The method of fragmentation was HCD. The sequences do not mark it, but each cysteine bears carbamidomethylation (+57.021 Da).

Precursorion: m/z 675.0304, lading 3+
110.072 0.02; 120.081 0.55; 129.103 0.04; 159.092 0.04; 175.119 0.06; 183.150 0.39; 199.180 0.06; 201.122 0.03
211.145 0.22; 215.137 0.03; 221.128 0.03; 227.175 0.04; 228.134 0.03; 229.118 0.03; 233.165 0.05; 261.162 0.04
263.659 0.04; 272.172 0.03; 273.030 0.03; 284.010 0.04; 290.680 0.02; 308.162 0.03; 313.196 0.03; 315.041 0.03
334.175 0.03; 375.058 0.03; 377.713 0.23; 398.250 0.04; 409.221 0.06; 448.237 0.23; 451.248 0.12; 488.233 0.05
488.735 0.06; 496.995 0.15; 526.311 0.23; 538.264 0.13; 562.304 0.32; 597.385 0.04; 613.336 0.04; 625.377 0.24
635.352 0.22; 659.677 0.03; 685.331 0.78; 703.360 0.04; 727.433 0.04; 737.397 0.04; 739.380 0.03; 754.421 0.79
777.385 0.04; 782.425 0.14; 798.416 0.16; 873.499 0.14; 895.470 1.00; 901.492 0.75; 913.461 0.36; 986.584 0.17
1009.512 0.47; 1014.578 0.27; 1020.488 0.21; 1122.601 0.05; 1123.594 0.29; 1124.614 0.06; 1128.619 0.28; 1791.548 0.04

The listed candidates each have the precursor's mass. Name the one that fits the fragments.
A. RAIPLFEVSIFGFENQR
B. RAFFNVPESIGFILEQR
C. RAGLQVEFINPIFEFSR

RAGLQVEFINPIFEFSR, choice C. Per candidate, the matched b and y ions number 1 for A, 1 for B and 21 for C.

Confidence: 99%
Annotation: 120.081 (immonium F); 175.119 (y1); 183.150 (int(PI-CO)); 201.122 (int(VE-CO)); 211.145 (int(PI)); 228.134 (int(QV)); 229.118 (int(VE)); 233.165 (int(FI-CO)); 261.162 (int(FI)); 263.659 (b5²⁺); 313.196 (b6²⁺); 377.713 (b7²⁺); 398.250 (b4); 409.221 (y3); 448.237 (y7²⁺); 451.248 (b8²⁺); 526.311 (b5); 538.264 (y4); 597.385 (a6); 613.336 (b11²⁺); 625.377 (b6); 685.331 (y5); 737.397 (b7-NH3); 754.421 (b7); 798.416 (y6); 873.499 (a8); 895.470 (y7); 901.492 (b8); 986.584 (a9); 1009.512 (y8); 1014.578 (b9); 1122.601 (y9); 1128.619 (b10)